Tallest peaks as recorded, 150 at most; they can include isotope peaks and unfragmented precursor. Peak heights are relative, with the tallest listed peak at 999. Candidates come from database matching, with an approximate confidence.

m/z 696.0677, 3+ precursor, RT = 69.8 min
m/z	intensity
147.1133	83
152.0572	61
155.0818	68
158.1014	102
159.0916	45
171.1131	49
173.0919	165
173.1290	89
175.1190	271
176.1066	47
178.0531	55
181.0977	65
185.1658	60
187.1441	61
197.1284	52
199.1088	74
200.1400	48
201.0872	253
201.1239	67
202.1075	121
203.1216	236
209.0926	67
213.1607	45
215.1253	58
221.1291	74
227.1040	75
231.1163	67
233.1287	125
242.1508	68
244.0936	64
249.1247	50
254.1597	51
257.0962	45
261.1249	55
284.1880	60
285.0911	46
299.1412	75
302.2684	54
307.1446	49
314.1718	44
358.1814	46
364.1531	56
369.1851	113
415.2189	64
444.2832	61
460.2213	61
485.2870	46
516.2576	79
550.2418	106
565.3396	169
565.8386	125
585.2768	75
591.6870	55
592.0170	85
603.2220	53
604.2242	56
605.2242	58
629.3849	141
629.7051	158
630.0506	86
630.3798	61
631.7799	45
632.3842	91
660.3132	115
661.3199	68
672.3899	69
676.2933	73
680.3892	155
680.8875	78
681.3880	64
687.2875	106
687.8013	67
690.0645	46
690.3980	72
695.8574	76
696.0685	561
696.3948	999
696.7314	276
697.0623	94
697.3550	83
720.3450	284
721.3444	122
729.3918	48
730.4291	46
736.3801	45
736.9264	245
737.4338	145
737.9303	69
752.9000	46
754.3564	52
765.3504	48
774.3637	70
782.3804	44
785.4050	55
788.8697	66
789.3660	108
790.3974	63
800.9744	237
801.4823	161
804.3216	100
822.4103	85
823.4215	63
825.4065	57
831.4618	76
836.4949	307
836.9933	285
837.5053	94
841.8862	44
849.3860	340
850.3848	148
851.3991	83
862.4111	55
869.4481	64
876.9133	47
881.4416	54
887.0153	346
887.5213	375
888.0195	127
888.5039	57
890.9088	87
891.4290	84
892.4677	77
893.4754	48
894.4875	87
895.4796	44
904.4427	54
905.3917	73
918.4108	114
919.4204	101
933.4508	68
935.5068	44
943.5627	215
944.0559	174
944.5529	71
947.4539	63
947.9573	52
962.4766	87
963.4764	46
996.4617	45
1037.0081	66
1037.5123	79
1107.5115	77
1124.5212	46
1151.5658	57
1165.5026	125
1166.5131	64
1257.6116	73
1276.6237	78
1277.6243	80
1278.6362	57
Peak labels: 175.1190 (y1 +R); 565.3396 (y9(2+)); 680.3892 (y11(2+) +TE); 736.9264 (y12(2+) +L); 800.9744 (y13(2+) +K); 836.4949 (y14(2+) +A); 887.0153 (y15(2+) +T); 943.5627 (y16(2+) +L); 672.3899 (y17(3+) +E); 201.0872 (b2 +AE); 314.1718 (b3 +L); 415.2189 (b4 +T); 173.0919 (a2); 690.0645 (prec-H2O(3+)); 690.3980 (prec-NH3(3+)); 696.0685 (prec(3+)); 565.8386 (y9(2+) 13C); 680.8875 (y11(2+) 13C); 681.3880 (y11(2+) 13C2); 737.4338 (y12(2+) 13C); 737.9303 (y12(2+) 13C2); 801.4823 (y13(2+) 13C); 836.9933 (y14(2+) 13C); 887.5213 (y15(2+) 13C); 888.0195 (y15(2+) 13C2); 944.0559 (y16(2+) 13C); 944.5529 (y16(2+) 13C2)
ID: AELTAKLTELRTELQTLR (confidence 90%)
Modifications: none
Molecular formula: C90H160N26O30
Precursor error: +0.9 ppm
Explained intensity: 32%
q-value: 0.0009
Organism: Ectocarpus siliculosus
Stretches of unproven order: T8-E9, L10-L17
Likely co-fragmented peptide: YYGGNQVVDQIEGLC[Carbamidomethyl]QSR, 3+, precursor 695.99. Ions: 550.2418 (y4); 720.3450 (y6); 849.3860 (y7); 962.4766 (y8)

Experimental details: Material from Ectocarpus siliculosus was analysed. Sample details: strain: Ec32; material: histones from isolated nuclei; extract: acid-extracted histones, SDS-PAGE gel band, protease digest. Protease used: trypsin. Fragmentation by HCD; spectra measured on Q Exactive HF-X.